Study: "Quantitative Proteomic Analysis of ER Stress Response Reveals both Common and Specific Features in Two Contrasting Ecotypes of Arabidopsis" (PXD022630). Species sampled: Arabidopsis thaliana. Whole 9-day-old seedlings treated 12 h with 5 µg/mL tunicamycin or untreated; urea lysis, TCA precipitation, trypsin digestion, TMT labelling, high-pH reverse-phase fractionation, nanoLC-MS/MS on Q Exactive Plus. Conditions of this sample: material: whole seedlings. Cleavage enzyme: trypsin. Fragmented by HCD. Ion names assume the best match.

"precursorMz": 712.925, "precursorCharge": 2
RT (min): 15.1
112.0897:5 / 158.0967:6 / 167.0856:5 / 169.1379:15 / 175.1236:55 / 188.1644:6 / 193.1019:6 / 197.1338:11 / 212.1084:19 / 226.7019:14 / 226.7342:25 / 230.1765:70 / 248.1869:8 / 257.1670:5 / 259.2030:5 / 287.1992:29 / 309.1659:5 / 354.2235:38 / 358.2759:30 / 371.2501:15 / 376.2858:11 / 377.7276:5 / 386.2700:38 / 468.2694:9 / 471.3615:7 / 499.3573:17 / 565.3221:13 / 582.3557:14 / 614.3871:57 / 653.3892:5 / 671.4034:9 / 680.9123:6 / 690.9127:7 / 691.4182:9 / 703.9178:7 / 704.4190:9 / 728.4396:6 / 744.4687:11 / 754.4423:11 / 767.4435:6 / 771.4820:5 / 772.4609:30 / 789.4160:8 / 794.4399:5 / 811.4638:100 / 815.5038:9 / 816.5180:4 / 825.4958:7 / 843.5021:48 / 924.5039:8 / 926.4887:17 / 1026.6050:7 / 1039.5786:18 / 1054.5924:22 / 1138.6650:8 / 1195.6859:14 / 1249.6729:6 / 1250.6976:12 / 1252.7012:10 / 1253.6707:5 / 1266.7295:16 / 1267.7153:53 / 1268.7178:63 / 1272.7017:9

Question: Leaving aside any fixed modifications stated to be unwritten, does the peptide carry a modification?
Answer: Yes, it carries a TMT 6/10/11-plex tag on the N-terminus and deamidation on N4.

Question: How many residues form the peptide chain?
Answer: Length: 12 residues.

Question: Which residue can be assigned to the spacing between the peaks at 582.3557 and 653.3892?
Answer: Here the gap is 71.0335, a match for alanine (A) with its residue mass of 71.0371.

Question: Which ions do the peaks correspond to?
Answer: 175.1236 -> y1 +R, 371.2501 -> y3 +PV, 582.3557 -> y5 +PN, 653.3892 -> y6 +A, 754.4423 -> y7 +T, 377.7276 -> y7++, 811.4638 -> y8 +G, 926.4887 -> y9 +N[Deamidated], 1039.5786 -> y10 +I, 1138.6650 -> y11 +V, 287.1992 -> b1 +[TMT6plex]-G, 386.2700 -> b2 +V, 499.3573 -> b3 +I, 614.3871 -> b4 +N[Deamidated], 671.4034 -> b5 +G, 772.4609 -> b6 +T, 843.5021 -> b7 +A, 1054.5924 -> b9 +PN, 158.0967 -> y1-NH3, 257.1670 -> y2-NH3, 354.2235 -> y3-NH3, 468.2694 -> y4-NH3, 565.3221 -> y5-NH3, 794.4399 -> y8-NH3, 825.4958 -> b7-H2O, 259.2030 -> a1, 358.2759 -> a2, 471.3615 -> a3, 744.4687 -> a6, 815.5038 -> a7, 1026.6050 -> a9, 703.9178 -> p-H2O++, 704.4190 -> p-NH3++, 169.1379 -> int. PV-CO, 197.1338 -> int. PV, 212.1084 -> int. PN, 309.1659 -> int. PNP, 112.0897 -> R-NH3 immonium, 230.1765 -> whole tag, 816.5180 -> a7 M+1

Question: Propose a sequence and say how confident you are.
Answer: [TMT6plex]-GVIN[Deamidated]GTAPNPVR
Confidence: good

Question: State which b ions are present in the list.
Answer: b1, b2, b3, b4, b5, b6, b7 and b9.

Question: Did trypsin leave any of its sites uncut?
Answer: No, none.

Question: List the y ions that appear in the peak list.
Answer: y1, y3, y5, y6, y7, y8, y9, y10 and y11.

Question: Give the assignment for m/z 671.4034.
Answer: At m/z 671.4034: b5, corresponding to the first 5 residues (GVING), charge 1+.